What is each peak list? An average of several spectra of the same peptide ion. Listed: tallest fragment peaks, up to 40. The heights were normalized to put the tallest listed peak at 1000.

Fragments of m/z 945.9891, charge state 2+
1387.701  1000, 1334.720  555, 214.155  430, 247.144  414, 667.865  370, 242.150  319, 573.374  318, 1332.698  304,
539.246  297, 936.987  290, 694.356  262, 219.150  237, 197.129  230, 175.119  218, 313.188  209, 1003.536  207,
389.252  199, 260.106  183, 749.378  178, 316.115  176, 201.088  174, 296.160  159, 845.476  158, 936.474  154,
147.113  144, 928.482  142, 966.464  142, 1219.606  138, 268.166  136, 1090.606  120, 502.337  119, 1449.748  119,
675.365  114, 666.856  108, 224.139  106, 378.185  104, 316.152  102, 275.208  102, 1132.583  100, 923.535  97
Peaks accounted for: 147.113 -> y1 | 275.208 -> y2 | 389.252 -> y3 | 502.337 -> y4 | 573.374 -> y5 | 1090.606 -> y9 | 1334.720 -> y11 | 667.865 -> y11 2+ | 1449.748 -> y12 | 242.150 -> b2 | 313.188 -> b3 | 224.139 -> b2-H2O | 296.160 -> b3-NH3 | 539.246 -> b5-H2O | 214.155 -> a2 | 936.987 -> p-H2O 2+ | 201.088 -> internal AE | 316.115 -> internal AED
Sequences that fit:
1. QLAEDPFNNW(kyn)VALNKK, probability 0.99
Chemical formula: C85H131N23O26; Cleavages seen: 10 of 15; Protein match: Small ribosomal subunit protein bS1 (rpsA, P0AG67); Taxon: Escherichia coli; Order not fixed by the main ion series: Q1-L2, P6-F7, N8-V11

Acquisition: Sample species: Escherichia coli. Fragmented using HCD.